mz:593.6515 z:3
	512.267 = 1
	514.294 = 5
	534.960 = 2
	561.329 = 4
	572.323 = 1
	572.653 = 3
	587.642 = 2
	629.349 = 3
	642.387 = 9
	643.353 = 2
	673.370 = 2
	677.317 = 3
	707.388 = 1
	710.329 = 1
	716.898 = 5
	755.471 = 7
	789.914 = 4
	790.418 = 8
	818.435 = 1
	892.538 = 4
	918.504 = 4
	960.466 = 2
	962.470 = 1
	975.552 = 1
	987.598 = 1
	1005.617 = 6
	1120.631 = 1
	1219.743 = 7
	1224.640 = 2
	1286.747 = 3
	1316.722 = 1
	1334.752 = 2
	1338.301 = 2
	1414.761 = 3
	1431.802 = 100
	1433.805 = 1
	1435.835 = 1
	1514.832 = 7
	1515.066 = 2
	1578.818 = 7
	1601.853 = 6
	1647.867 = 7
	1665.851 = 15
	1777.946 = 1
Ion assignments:
| m/z | ion |
|---|---|
| 514.294 | y5 |
| 587.642 | precursor-H2O^3 |
| 642.387 | y6 |
| 677.317 | int(PDVDLH) |
| 707.388 | y13-H2O^2 |
| 710.329 | b7-CH4SO |
| 755.471 | y7 |
| 789.914 | y14^2 |
| 892.538 | y8 |
| 960.466 | b9-CH4SO |
| 1005.617 | y9 |
| 1120.631 | y10 |
| 1316.722 | y12-H2O |
| 1334.752 | y12 |
| 1414.761 | y13-NH3 |
| 1431.802 | y13 |
| 1578.818 | y14 |
| 1601.853 | y15-CH4SO |
| 1647.867 | y15-H2O |
| 1665.851 | y15 |
First choice: ISM[Oxidation]PDVDLHLKGPNVK (very strong)
Modifications: oxidation on M3
Theoretical neutral mass: 1777.9397 Da
Precursor mass error: -3.9 ppm
Intensity explained: 74%
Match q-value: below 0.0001
Source protein: Neuroblast differentiation-associated protein AHNAK (AHNAK, Q09666)
Position in protein: 818-833
Taxon: Homo sapiens

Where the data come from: Taxon: Homo sapiens. Experimental condition: material: esophageal biopsy. The proteins had been digested by trypsin. MS/MS acquired on timsTOF Pro 2.